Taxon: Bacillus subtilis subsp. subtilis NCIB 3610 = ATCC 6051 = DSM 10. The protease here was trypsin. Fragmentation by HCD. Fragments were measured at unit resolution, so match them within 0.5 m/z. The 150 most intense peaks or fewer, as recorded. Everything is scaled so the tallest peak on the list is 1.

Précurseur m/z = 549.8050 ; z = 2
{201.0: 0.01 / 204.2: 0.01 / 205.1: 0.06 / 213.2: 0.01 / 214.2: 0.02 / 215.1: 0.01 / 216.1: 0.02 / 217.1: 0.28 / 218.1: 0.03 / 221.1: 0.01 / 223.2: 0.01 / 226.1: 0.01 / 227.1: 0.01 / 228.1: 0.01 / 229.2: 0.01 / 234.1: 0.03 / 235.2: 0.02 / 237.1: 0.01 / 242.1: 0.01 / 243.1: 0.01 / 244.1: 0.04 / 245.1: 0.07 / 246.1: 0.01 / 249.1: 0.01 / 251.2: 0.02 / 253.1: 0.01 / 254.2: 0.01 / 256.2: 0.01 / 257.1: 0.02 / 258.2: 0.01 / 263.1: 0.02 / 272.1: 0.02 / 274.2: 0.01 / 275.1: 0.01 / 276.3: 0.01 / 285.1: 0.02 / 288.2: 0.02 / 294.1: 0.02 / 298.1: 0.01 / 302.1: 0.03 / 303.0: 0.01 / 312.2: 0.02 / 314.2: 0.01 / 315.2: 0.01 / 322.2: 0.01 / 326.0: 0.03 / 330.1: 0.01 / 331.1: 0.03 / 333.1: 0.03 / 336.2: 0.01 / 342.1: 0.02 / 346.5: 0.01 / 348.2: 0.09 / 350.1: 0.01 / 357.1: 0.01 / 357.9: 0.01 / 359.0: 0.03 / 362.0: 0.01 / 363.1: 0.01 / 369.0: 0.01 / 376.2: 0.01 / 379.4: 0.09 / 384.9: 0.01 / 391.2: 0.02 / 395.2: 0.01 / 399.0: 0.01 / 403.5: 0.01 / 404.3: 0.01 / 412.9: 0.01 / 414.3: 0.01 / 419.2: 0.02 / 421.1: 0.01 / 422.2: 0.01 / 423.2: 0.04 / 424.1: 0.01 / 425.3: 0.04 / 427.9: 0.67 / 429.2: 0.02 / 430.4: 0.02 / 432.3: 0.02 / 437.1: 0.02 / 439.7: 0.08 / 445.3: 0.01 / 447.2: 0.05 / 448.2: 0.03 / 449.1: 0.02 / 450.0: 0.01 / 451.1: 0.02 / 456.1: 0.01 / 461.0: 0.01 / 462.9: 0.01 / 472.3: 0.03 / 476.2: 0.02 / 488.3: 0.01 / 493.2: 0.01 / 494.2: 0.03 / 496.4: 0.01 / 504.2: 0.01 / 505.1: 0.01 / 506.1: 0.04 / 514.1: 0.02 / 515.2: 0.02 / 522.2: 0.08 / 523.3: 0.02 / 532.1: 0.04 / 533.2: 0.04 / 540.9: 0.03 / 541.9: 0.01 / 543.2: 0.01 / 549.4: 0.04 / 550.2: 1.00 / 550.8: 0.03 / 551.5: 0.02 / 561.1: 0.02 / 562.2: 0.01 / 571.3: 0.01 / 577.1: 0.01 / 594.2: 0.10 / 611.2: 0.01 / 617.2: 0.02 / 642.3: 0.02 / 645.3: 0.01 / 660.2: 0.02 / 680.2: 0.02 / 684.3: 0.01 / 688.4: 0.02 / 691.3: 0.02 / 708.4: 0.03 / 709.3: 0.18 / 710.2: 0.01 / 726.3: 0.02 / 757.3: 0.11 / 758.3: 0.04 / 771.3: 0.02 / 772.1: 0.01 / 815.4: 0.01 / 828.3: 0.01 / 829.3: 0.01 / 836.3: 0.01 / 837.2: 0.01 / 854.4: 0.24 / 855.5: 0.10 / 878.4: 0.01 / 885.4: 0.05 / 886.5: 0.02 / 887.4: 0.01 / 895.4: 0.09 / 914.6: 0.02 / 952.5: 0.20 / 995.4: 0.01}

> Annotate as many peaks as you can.
- y2 +WK, 333.1
- y3 +V, 432.3
- y6 +PVE, 757.3
- y6++, 379.4
- y7 +P, 854.4
- y7++, 427.9
- b2 +ML, 245.1
- b3 +P, 342.1
- b8, 952.5
- a2, 217.1
- a3, 314.2
- y6 13C, 758.3
- y7 13C, 855.5

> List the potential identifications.
- MLPPVEVWK (prob. 99%)